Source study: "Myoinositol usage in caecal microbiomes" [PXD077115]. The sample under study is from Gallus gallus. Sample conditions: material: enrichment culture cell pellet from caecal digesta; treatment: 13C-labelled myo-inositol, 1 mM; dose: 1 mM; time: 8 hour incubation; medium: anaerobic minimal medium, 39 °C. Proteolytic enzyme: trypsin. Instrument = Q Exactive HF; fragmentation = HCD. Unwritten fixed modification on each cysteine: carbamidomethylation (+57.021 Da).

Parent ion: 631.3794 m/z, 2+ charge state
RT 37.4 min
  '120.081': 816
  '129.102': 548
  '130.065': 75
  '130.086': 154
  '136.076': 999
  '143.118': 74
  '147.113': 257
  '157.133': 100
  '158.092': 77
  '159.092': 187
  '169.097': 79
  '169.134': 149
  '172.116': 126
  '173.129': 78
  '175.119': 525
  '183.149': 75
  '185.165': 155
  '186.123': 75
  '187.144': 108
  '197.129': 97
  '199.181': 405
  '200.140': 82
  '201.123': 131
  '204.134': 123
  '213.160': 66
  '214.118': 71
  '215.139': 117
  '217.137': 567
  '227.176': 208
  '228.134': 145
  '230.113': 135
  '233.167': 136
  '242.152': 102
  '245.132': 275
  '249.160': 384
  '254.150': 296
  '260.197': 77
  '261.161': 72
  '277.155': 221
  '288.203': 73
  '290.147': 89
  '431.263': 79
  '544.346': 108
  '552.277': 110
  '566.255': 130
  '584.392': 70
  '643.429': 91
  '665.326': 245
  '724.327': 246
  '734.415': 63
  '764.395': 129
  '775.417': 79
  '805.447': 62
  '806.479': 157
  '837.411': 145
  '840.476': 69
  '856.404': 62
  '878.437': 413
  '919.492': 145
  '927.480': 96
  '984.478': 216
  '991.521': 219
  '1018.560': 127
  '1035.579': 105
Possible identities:
#1 LLTQYVLNLGK (confidence 99%)
Calculated monoisotopic mass: 1260.7442 Da | Precursor mass error: +0.1 ppm | Explained intensity: 29% | Taxon: Gallus gallus | Precursor neutral mass: 1260.744 Da | Order not shown by the fragments: T3-Q4, Y5-V6, N8-L9
Fragment assignments: 129.102 -> y1-H2O, 130.086 -> y1-NH3, 136.076 -> Imm-Y, 147.113 -> y1, 186.123 -> y2-H2O, 199.181 -> a2, 204.134 -> y2, 227.176 -> b2, 431.263 -> y4, 544.346 -> y5, 806.479 -> y7, 1018.560 -> y9-NH3, 1035.579 -> y9